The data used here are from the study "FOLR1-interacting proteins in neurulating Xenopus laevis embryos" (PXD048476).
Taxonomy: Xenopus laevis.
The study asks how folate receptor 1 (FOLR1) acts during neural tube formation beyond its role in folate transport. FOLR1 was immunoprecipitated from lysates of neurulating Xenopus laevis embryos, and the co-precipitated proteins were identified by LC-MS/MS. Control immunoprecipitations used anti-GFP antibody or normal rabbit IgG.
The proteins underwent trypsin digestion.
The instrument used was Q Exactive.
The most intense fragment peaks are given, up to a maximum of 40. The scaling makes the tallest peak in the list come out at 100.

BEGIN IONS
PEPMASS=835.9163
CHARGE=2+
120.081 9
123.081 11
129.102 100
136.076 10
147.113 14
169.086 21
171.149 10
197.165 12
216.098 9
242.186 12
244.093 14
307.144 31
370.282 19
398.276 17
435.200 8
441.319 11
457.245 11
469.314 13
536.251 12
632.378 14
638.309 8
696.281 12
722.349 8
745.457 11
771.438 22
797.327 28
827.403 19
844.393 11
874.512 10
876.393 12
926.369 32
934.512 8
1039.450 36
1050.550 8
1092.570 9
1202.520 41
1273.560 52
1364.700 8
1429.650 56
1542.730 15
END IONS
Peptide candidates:
* KIGVAYLETC(+57.02)TQC(+57.02)K	0.99
Mods: carbamidomethylation on C10 and carbamidomethylation on C13 | Monoisotopic mass: 1669.8168 Da | Precursor mass error: +0.8 ppm | Intensity explained: 76% | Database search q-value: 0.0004 | Precursor neutral mass: 1669.818 Da
Fragment ions:
y1	147.113
y2	307.144
y3	435.200
y4	536.251
y5	696.281
y6	797.327
y7	926.369
y8	1039.450
y9	1202.520
y10	1273.560
y12	1429.650
y13	1542.730
b2	242.186
b4	398.276
b5	469.314
b6	632.378
b7	745.457
b8	874.512
b12	1364.700
y1-H2O	129.102
a4	370.282
a5	441.319
prec-NH3++	827.403
Y immonium	136.076